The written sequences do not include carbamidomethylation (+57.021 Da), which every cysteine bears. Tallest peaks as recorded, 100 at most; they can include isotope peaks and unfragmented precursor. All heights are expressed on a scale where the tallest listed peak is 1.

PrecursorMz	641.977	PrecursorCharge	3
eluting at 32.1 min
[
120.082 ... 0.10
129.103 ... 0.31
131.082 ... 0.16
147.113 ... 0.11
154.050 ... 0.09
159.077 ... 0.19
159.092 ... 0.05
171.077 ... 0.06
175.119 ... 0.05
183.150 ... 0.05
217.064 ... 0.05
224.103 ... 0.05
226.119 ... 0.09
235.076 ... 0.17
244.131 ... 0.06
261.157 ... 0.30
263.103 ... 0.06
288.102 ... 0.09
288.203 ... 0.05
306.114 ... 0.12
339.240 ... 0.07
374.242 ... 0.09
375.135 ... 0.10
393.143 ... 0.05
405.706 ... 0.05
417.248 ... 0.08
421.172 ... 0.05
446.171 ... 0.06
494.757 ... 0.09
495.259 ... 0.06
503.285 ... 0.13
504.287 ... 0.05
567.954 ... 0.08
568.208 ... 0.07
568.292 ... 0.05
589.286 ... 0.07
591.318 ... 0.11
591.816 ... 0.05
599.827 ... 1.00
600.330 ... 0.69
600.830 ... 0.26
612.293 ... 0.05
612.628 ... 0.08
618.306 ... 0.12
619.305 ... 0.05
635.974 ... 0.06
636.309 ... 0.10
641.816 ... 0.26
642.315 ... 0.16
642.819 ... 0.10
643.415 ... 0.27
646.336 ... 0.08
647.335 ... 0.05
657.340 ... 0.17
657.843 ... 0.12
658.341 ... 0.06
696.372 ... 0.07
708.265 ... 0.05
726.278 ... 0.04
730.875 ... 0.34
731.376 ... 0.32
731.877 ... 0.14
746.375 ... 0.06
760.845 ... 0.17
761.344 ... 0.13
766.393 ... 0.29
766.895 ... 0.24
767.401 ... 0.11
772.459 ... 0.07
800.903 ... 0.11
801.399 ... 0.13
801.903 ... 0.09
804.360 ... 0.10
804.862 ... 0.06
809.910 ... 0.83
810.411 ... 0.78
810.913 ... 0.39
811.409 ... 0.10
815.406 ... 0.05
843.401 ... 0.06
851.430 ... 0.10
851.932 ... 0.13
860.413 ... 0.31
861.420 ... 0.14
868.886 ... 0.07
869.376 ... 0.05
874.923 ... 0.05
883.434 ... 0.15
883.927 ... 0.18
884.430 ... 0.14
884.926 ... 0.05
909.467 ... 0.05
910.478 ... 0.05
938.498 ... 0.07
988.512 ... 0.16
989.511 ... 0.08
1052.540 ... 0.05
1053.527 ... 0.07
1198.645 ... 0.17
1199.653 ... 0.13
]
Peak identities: 147.113 = y1 +K; 261.157 = y2 +N; 131.082 = y2^2; 374.242 = y3 +I; 503.285 = y4 +E; 618.306 = y5 +D; 746.375 = y6 +Q; 860.413 = y7 +N; 988.512 = y8 +K; 494.757 = y8^2; 1198.645 = y10 +PL; 599.827 = y10^2; 657.340 = y11^2 +D; 730.875 = y12^2 +F; 766.393 = y13^2 +A; 809.910 = y14^2 +S; 883.434 = y15^2 +M[+15.9949]; 589.286 = y15^3; 159.077 = b2 +AS; 306.114 = b3 +M[+15.9949]; 393.143 = b4 +S; 726.278 = b7 +AFD; 129.103 = y1-H2O; 244.131 = y2-NH3; 591.318 = y10-NH3^2; 800.903 = y14-H2O^2; 801.399 = y14-NH3^2; 851.430 = y15-CH4SO^2; 288.102 = b3-H2O; 375.135 = b4-H2O; 446.171 = b5-H2O; 708.265 = b7-H2O; 635.974 = parent-H2O^3; 217.064 = SM[+15.9949]-H2O internal; 235.076 = SM[+15.9949] internal; 263.103 = FD internal; 339.240 = PLK internal; 421.172 = SAFD internal; 696.372 = PLKNQD internal; 120.082 = immonium F; 495.259 = y8^2 M+1; 504.287 = y4 M+1; 591.816 = y10-NH3^2 M+1; 600.330 = y10^2 M+1; 600.830 = y10^2 M+2; 619.305 = y5 M+1; 636.309 = parent-H2O^3 M+1; 657.843 = y11^2 M+1; 658.341 = y11^2 M+2; 731.376 = y12^2 M+1; 731.877 = y12^2 M+2; 766.895 = y13^2 M+1; 767.401 = y13^2 M+2; 801.903 = y14-NH3^2 M+1; 810.411 = y14^2 M+1; 810.913 = y14^2 M+2; 811.409 = y14^2 M+3; 851.932 = y15-CH4SO^2 M+1; 861.420 = y7 M+1; 989.511 = y8 M+1; 1199.653 = y10 M+1
Call: ASM[+15.9949]SAFDPLKNQDEINK (prob. 99%)
Elemental formula: C81H130N22O30S | Theoretical neutral mass: 1922.9044 Da | Backbone bonds with an ion: 14 of 16 | Protein: Protein TFG (TFG, Q92734) | Position in protein: 163-179 | Protein's organism: Homo sapiens | Observed mass: 1922.909 Da

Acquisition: Source organism: Homo sapiens. Fragmentation | HCD.